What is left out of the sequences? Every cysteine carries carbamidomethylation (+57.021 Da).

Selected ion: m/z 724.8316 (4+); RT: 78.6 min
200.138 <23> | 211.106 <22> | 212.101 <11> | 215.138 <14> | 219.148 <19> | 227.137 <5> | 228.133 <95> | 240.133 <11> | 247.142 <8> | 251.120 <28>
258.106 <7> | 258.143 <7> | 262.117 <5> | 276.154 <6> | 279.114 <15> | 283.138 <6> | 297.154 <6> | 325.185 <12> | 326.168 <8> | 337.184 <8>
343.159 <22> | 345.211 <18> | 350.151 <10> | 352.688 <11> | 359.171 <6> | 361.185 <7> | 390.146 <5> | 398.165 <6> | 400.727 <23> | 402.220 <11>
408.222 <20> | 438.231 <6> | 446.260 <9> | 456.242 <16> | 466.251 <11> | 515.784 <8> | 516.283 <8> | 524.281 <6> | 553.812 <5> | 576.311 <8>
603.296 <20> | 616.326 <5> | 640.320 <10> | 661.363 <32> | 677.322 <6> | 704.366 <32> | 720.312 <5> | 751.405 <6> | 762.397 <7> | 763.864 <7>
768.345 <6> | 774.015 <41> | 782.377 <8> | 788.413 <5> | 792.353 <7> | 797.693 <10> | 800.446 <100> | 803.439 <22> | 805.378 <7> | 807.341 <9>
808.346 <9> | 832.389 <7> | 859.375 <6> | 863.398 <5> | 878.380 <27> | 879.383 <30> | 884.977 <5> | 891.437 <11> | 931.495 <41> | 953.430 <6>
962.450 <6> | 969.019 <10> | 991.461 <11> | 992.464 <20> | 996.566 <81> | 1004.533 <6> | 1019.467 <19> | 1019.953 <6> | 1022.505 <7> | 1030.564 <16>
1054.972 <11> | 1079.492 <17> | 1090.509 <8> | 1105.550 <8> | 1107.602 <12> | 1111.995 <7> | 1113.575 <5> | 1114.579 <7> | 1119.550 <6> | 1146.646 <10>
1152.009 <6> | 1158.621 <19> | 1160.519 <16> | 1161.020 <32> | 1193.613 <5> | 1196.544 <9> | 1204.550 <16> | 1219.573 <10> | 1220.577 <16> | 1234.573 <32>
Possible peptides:
1. VQMFAPNADQMHVVNHCEGKPTEEK [0.90]
Elemental formula: C122H190N36O40S3 | Share of listed intensity explained: 24% | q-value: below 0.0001 | Source protein: Si:ch211-153b23.5 (si:ch211-153b23.5, A0A671W9C1) | Measured neutral mass: 2895.297 Da
Assigned peaks: {"228.133": "b2", "774.015": "y20^3", "1161.020": "y20^2 isotope", "200.138": "a2", "211.106": "b2-NH3", "603.296": "y5", "456.242": "KPTE internal", "1160.519": "y20^2", "350.151": "MFA internal", "797.693": "b21^3", "258.143": "y2-H2O", "832.389": "y14^2", "1111.995": "y19^2", "763.864": "y13^2", "398.165": "PNAD internal", "359.171": "b3", "276.154": "y2", "953.430": "y16-NH3^2", "283.138": "APN internal", "1152.009": "y20-NH3^2", "788.413": "y7"}

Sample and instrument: Sample origin: Sparus aurata. Sample conditions: material: skin mucus; treatment: hypoxia. The sample was digested using trypsin. Acquisition was done on Q Exactive.